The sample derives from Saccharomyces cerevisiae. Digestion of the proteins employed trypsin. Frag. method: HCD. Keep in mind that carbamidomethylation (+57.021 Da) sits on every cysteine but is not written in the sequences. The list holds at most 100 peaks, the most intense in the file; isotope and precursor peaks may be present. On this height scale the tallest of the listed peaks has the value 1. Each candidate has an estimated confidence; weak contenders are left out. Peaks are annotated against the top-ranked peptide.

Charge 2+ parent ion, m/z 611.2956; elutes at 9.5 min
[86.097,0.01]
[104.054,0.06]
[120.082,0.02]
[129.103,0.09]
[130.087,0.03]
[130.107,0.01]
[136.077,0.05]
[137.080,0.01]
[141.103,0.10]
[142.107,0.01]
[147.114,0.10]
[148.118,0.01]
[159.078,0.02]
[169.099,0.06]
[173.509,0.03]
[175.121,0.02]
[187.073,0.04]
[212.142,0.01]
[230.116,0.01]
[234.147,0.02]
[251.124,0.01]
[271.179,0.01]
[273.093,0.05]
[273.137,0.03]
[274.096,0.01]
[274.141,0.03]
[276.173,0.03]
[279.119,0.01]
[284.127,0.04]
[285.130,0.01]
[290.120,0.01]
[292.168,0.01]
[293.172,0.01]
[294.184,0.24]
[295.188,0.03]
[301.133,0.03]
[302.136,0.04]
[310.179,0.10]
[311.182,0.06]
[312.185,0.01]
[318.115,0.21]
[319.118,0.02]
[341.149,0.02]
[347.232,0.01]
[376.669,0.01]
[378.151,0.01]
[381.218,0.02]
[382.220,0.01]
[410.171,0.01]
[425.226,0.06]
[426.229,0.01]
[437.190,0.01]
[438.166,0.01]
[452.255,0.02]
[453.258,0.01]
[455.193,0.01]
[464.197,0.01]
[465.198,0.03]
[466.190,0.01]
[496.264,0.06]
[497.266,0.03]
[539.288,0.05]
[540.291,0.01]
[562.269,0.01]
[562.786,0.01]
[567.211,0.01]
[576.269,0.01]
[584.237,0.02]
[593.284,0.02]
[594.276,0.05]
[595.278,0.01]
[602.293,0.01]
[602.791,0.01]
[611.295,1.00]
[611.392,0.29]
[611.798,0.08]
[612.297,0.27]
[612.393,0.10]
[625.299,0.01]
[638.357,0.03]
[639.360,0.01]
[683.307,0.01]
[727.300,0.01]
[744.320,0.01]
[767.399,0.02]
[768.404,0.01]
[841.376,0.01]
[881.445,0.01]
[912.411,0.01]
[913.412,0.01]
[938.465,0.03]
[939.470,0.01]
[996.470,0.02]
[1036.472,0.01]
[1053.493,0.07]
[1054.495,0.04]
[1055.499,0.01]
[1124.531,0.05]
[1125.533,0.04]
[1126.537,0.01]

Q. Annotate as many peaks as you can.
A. {"129.103": "y1-H2O", "130.087": "y1-NH3", "130.107": "y1-H2O iso1", "136.077": "Imm-Y", "137.080": "Imm-Y iso1", "141.103": "a2", "142.107": "a2 iso1", "147.114": "y1", "148.118": "y1 iso1", "169.099": "b2", "230.116": "int(SAA)", "284.127": "b3", "285.130": "b3 iso1", "292.168": "y2-H2O", "310.179": "y2", "341.149": "b4", "381.218": "y3", "382.220": "y3 iso1", "438.166": "b5-NH3", "452.255": "y4", "453.258": "y4 iso1", "455.193": "b5", "539.288": "y5", "540.291": "y5 iso1", "567.211": "b6-NH3", "584.237": "b6", "602.293": "prec-H2O++", "602.791": "prec-H2O++ iso1", "611.295": "prec++", "611.798": "prec++ iso1", "638.357": "y6", "639.360": "y6 iso1", "683.307": "b7", "767.399": "y7", "768.404": "y7 iso1", "841.376": "b9", "881.445": "y8", "912.411": "b10", "913.412": "b10 iso1", "938.465": "y9", "939.470": "y9 iso1", "1036.472": "y10-NH3", "1053.493": "y10", "1054.495": "y10 iso1", "1055.499": "y10 iso2", "1124.531": "y11", "1125.533": "y11 iso1", "1126.537": "y11 iso2"}

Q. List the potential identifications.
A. PADGNEVSAAYK [0.99]

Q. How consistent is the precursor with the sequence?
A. By calculation the m/z is 611.2909, which means an error of +7.6 ppm.

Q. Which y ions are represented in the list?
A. y1, y2, y3, y4, y5, y6, y7, y8, y9, y10 and y11.

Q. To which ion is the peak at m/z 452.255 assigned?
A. The peak at m/z 452.255 is assigned to y4, which represents the last 4 residues (AAYK), charge 1+.